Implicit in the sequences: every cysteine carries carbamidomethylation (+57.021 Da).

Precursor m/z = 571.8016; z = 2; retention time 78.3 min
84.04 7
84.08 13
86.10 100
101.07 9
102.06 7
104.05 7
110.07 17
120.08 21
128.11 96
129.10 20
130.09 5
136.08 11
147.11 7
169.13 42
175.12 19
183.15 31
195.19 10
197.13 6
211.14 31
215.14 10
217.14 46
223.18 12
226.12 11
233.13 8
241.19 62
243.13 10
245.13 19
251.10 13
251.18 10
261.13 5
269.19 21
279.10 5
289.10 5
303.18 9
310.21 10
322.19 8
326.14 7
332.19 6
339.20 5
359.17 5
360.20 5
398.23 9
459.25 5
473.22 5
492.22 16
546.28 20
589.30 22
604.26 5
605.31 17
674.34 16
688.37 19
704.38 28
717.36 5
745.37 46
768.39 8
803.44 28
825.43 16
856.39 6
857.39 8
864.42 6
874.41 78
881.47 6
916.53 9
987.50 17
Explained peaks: 84.04 is imm. E-H2O | 86.10 is imm. L/I | 101.07 is imm. Q | 102.06 is imm. E | 110.07 is imm. H | 120.08 is imm. F | 128.11 is a1 | 175.12 is y1 | 215.14 is int. LE-CO | 241.19 is a2 | 243.13 is int. LE | 251.18 is b2-H2O | 269.19 is b2 | 322.19 is y2 | 398.23 is b3 | 459.25 is y3 | 546.28 is y4 | 674.34 is y5 | 745.37 is y6 | 857.39 is y7-NH3 | 874.41 is y7 | 987.50 is y8
Possible identities:
1) [Acetyl]-LLEAQSHFR, favoured
Observed mass: 1141.589 Da

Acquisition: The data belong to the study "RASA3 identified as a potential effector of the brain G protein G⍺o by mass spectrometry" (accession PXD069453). The sample originates from Mus musculus. Recorded for this sample: material: whole brain lysate immunoprecipitate; treatment: control IgG IP; extract: gel plug in-gel tryptic digest. Protease used: trypsin. Instrument used: Q Exactive Plus.